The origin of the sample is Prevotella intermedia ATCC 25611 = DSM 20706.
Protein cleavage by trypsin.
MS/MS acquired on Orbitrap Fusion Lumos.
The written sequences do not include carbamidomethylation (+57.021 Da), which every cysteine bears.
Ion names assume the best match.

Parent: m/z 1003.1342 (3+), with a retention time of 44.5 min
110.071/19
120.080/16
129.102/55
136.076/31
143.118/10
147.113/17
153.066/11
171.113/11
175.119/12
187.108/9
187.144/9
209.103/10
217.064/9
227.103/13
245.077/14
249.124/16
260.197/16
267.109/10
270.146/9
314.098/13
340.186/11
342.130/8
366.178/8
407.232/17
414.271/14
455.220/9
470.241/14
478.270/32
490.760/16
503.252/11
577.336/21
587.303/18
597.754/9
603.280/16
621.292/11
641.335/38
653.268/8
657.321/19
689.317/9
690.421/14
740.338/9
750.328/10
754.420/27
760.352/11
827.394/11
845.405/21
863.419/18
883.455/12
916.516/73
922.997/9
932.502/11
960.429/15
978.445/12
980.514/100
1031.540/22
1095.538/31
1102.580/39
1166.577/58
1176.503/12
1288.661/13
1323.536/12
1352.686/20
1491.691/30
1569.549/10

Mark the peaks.
147.113,y1
260.197,y2
407.232,y3
478.270,y4
641.335,y5
754.420,y6
883.455,y7
980.514,y8
490.760,y8++
1095.538,y9
1166.577,y10
1352.686,y12
621.292,b5
750.328,b6
863.419,b7
978.445,b8
597.754,b10++
129.102,y1-H2O
414.271,y4-CH4SO
577.336,y5-CH4SO
690.421,y6-CH4SO
916.516,y8-CH4SO
1031.540,y9-CH4SO
1102.580,y10-CH4SO
603.280,b5-H2O
845.405,b7-H2O
960.429,b8-H2O
1176.503,b10-H2O
1323.536,b11-H2O
249.124,a2
143.118,internal VA-CO
171.113,internal VA
187.108,internal SV
227.103,internal PE
245.077,internal DE
340.186,internal PEL
342.130,internal DPE
503.252,internal PELY
120.080,immonium F
136.076,immonium Y

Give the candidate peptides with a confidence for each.
EFKTDEIDESM[Oxidation]VGGTSVADPELYAM[Oxidation]LK
Probability: 99%

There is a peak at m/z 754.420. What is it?
m/z 754.420 represents y6, namely the last 6 residues (LYAMLK), charge 1+.

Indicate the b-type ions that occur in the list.
b5, b6, b7, b8 and b10.